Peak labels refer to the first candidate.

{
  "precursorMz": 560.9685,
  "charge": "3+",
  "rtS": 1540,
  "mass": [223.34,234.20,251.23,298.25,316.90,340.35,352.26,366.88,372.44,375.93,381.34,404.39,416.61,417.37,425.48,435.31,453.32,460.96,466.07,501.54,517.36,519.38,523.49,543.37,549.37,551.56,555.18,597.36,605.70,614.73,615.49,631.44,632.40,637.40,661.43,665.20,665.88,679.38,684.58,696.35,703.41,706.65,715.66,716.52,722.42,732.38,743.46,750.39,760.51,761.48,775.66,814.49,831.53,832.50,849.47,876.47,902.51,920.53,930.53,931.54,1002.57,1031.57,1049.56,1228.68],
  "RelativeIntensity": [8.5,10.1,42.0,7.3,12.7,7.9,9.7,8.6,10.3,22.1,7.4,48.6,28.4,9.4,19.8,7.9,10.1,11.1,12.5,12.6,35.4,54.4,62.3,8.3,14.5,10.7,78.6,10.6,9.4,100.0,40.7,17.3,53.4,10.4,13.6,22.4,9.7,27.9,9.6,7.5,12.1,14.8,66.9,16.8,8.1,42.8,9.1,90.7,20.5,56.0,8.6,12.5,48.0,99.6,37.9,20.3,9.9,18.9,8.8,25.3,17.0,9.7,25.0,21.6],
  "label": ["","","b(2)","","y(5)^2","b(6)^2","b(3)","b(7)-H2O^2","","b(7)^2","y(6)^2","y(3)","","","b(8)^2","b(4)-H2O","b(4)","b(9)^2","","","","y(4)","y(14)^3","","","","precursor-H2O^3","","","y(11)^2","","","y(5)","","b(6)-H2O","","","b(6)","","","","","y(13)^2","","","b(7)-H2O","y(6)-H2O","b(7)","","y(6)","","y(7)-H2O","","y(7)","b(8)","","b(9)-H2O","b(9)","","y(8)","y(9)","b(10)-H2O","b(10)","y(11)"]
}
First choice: LHTTPEAVAELN[Deamidated]TRK
Assignment confidence: high
Not ruled out: none in contention
PTMs: deamidation on N12 | Chemical formula: C72H121N21O25 | Calculated mass: 1679.8842 Da | Error: -0.3 ppm | Share of listed intensity explained: 71% | Bonds covered: 11 of 14 | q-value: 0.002 | Precursor neutral mass: 1679.884 Da

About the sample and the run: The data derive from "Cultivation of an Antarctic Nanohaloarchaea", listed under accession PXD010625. The sample: run type: fraction series; organism: Candidatus Nanohaloarchaeum antarcticus with Halorubrum lacusprofundi (enrichment co-culture); material: cells (whole cell protein extract); extract: SDS-PAGE gel slice, in-gel trypsin digest; fraction: gel slice below 52 kDa. Proteolytic enzyme: trypsin. Measurements were performed with Orbitrap Fusion Lumos as the instrument. Expect fragment mass errors of up to 0.5 m/z.